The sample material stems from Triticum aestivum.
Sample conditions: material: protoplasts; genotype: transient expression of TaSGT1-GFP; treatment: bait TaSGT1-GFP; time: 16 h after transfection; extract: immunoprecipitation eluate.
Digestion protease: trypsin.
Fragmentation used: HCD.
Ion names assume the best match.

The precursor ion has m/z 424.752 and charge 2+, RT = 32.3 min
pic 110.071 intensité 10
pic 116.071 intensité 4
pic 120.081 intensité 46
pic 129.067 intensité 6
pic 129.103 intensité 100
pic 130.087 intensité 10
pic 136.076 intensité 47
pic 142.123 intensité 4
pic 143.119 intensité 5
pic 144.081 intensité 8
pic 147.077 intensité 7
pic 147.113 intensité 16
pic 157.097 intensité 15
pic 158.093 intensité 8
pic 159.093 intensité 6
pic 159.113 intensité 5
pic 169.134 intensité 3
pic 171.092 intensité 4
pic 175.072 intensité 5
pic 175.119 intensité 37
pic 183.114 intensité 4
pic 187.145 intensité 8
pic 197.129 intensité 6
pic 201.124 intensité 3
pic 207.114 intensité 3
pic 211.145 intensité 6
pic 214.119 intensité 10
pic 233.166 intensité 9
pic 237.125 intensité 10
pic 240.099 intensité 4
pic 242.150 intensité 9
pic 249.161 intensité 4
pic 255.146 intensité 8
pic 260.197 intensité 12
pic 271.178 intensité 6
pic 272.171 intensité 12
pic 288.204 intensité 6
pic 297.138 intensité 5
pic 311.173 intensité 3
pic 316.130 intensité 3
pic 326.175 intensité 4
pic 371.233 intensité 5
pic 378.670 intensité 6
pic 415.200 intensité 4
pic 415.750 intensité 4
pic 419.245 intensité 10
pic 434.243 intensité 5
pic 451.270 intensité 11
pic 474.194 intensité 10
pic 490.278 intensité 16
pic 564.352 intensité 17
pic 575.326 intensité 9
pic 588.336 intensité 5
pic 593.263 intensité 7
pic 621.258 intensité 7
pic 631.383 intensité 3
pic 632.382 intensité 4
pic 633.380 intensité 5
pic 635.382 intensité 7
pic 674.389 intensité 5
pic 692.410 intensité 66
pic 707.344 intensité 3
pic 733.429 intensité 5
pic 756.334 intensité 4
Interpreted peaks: 129.067 = internal GA, 129.103 = a2, 136.076 = immonium Y, 157.097 = b2, 158.093 = y1-NH3, 175.119 = y1, 214.119 = b3, 242.150 = internal GAL, 271.178 = y2-NH3, 288.204 = y2, 415.750 = precursor-H2O++, 434.243 = y3-NH3, 451.270 = y3, 564.352 = y4, 674.389 = b7, 692.410 = y6
Proposed peptide: GVGALYIR, fair, 70% / GVGAIYLR, speculative, 30%